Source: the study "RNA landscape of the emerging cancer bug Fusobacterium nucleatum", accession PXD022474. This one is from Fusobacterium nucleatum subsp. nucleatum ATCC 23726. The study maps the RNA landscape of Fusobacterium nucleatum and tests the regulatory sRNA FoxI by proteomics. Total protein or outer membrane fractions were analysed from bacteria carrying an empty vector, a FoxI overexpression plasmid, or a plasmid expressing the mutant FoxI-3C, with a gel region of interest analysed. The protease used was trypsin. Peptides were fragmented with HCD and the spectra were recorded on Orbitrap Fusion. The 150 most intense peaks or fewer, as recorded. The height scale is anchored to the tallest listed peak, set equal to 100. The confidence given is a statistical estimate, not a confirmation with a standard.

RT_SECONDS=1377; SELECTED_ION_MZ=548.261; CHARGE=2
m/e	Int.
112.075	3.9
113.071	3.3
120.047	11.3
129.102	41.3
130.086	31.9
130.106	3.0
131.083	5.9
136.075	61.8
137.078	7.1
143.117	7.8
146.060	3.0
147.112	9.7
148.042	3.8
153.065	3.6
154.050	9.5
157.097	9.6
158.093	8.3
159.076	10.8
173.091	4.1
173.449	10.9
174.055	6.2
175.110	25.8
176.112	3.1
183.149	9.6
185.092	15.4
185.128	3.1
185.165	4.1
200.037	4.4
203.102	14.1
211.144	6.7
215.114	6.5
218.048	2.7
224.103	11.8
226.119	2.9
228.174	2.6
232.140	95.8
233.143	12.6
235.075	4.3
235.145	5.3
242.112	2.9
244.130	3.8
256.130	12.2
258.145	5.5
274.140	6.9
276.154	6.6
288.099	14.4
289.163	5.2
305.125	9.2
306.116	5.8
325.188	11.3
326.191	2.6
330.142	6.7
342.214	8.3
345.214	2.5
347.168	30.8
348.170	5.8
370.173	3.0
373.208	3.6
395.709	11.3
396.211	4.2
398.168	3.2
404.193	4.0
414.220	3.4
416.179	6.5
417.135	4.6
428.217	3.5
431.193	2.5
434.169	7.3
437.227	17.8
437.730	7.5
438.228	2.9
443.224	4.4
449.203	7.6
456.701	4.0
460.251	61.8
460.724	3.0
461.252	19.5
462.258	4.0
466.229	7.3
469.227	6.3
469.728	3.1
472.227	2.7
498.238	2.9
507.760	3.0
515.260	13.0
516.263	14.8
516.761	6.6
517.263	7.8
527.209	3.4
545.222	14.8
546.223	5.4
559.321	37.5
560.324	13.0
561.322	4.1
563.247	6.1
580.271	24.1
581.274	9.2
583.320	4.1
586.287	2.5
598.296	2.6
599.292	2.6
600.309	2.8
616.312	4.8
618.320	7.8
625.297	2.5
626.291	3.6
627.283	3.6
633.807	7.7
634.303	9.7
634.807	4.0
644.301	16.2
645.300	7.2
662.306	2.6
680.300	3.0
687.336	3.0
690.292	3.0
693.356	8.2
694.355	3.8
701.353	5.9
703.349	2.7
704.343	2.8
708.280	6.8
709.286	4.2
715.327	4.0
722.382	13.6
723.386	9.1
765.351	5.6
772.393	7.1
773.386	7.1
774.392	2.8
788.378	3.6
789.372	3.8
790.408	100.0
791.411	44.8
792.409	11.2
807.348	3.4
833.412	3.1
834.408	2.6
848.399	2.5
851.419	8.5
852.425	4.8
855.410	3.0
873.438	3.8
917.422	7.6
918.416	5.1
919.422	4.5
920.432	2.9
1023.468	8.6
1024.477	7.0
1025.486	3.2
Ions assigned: 147.112 y1 +K, 276.154 y2 +E, 466.229 y3 +W(+3.99), 580.271 y4 +N, 693.356 y5 +I, 790.408 y6 +P, 395.709 y6++, 469.227 y7++ +M(+15.99), 159.076 b2 +AS, 129.102 y1-H2O, 130.086 y1-NH3, 258.145 y2-H2O, 449.203 y3-NH3, 563.247 y4-NH3, 772.393 y6-H2O, 773.386 y6-NH3, 437.227 y7-CH4SO++, 242.112 b3-CH4SO, 288.099 b3-H2O, 498.238 b5-H2O, 131.083 a2, 516.263 p-CH4SO++, 325.188 int. PIN, 434.169 int. NW(+3.99)E, 515.260 int. PINW(+3.99), 644.301 int. PINW(+3.99)E, 130.106 y1-H2O isotope, 326.191 int. PIN isotope, 396.211 y6++ isotope, 437.730 y7-CH4SO++ isotope, 438.228 y7-CH4SO++ 2nd isotope, 469.728 y7++ isotope, 516.761 p-CH4SO++ isotope, 517.263 p-CH4SO++ 2nd isotope, 581.274 y4 isotope, 645.300 int. PINW(+3.99)E isotope, 694.355 y5 isotope, 774.392 y6-NH3 isotope, 791.411 y6 isotope, 792.409 y6 2nd isotope
First choice: ASM(+15.99)PINW(+3.99)EK
Assignment confidence: 0.90
Formula: C47H74N12O16S
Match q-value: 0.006
From protein: ABC transporter, solute-binding protein (HMPREF0397_0121, D5RA86)
Location: 324-332
Species: Fusobacterium nucleatum
Measured neutral mass: 1094.507 Da